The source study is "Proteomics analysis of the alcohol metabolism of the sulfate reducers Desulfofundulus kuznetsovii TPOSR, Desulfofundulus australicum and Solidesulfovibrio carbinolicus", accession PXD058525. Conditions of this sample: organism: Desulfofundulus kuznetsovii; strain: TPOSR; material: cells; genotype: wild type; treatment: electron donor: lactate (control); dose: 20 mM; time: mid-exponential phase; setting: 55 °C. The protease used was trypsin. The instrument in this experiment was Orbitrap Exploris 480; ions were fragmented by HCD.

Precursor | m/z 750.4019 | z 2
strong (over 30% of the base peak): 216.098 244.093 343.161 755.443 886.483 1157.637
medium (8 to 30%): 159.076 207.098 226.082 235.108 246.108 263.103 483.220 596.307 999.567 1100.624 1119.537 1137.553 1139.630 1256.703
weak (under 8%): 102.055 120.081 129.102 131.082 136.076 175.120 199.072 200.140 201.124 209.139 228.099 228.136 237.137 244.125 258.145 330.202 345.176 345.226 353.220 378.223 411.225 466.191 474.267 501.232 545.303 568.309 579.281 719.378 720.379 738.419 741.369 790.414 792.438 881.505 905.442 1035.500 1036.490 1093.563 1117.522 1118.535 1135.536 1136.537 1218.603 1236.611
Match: NEVGTIMPIAEIGR, almost certain, 99%
Error: +5.3 ppm
Explained intensity: 71%
Backbone bonds with an ion: 10 of 13
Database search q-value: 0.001
Neutral mass: 1498.789 Da
Stretches of unproven order: N1-E2, P8-I9, I12-G13
Fragment annotation: 175.120 -> y1, 345.226 -> y3, 474.267 -> y4, 545.303 -> y5, 755.443 -> y7, 378.223 -> y7^2+, 886.483 -> y8, 999.567 -> y9, 1100.624 -> y10, 1157.637 -> y11, 1256.703 -> y12, 244.093 -> b2, 343.161 -> b3, 501.232 -> b5, 738.419 -> y7-NH3, 1139.630 -> y11-H2O, 226.082 -> b2-H2O, 483.220 -> b5-H2O, 596.307 -> b6-H2O, 1137.553 -> b11-H2O, 216.098 -> a2, 131.082 -> int GT-CO, 159.076 -> int GT, 258.145 -> int VGT, 411.225 -> int PIAE, 102.055 -> Imm-E